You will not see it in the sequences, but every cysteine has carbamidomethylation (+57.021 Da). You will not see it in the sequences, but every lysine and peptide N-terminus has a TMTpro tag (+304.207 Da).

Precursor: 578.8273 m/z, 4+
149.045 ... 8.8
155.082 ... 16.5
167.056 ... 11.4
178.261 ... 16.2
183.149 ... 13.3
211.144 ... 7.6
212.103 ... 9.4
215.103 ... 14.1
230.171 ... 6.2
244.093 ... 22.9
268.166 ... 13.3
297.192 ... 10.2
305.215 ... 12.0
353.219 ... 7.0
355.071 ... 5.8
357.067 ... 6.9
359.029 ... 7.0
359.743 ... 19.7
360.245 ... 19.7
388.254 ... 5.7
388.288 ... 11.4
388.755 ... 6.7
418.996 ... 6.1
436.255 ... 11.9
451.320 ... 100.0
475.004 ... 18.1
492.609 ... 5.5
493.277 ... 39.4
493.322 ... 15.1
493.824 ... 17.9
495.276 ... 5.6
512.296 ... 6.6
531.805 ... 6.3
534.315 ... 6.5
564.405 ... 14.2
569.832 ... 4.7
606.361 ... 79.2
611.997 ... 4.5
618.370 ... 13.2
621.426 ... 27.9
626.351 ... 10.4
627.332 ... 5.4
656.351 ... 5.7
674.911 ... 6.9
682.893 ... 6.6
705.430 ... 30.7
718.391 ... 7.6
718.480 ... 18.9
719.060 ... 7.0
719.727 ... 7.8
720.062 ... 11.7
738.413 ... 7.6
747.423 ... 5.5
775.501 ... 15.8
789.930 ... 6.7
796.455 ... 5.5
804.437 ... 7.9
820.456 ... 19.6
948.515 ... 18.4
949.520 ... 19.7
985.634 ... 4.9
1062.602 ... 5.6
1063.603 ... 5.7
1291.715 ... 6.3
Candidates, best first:
  MGLVDQLVEPLGPGIK, carrying a calcium ion in place of two protons (+37.947 Da) at an undetermined site | good, 90%
Protein match: Trifunctional enzyme subunit alpha, mitochondrial (Hadha, Q8BMS1) | Protein positions: 215-230 | Neutral mass: 2311.280 Da
Peak annotations:
y1	451.320
y2	564.405
y3	621.426
y4	718.480
y4(2+)	359.743
y5	775.501
y5(2+)	388.254
y7	985.634
y7(2+)	493.322
y9(2+)	626.351
y10(2+)	682.893
y12(2+)	804.437
b1	436.255
b2	493.277
b3	606.361
b4	705.430
b5	820.456
b6	948.515
y11-NH3(2+)	738.413
GP internal	155.082
PL-CO internal	183.149
PL internal	211.144
GPG internal	212.103
VD internal	215.103
DQ internal	244.093
PLG internal	268.166
intact tag	305.215
y7(2+)+i	493.824
b6+i	949.520

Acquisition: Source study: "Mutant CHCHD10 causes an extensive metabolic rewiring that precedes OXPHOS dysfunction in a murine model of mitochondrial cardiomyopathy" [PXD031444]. organism=Mus musculus. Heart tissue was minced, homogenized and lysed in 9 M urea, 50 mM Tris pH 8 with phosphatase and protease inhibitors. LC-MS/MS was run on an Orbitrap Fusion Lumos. The sample: material: heart. The sample was digested using trypsin. Instrument = Orbitrap Fusion Lumos; fragmentation = HCD.